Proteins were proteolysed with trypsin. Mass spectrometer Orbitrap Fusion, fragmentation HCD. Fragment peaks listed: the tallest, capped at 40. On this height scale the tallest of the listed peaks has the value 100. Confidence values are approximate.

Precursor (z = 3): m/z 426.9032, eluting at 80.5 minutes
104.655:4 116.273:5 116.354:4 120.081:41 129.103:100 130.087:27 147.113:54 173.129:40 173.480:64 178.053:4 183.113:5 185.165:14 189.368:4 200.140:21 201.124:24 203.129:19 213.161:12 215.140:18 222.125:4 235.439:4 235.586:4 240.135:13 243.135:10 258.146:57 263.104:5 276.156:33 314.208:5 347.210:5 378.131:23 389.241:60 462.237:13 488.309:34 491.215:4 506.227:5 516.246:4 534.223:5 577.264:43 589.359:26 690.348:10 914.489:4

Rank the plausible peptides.
AKFDDLTVLEK
How sure: very high

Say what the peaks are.
147.113 y1 +K
276.156 y2 +E
389.241 y3 +L
488.309 y4 +V
589.359 y5 +T
200.140 b2 +AK
347.210 b3 +F
462.237 b4 +D
577.264 b5 +D
690.348 b6 +L
129.103 y1-H2O
130.087 y1-NH3
258.146 y2-H2O
914.489 y8-H2O
183.113 b2-NH3
173.129 internal TV-CO
185.165 internal VL-CO
201.124 internal TV
213.161 internal VL
215.140 internal LT
243.135 internal LE
263.104 internal FD
314.208 internal LTV
378.131 internal FDD
491.215 internal FDDL
506.227 internal KFDD
120.081 immonium F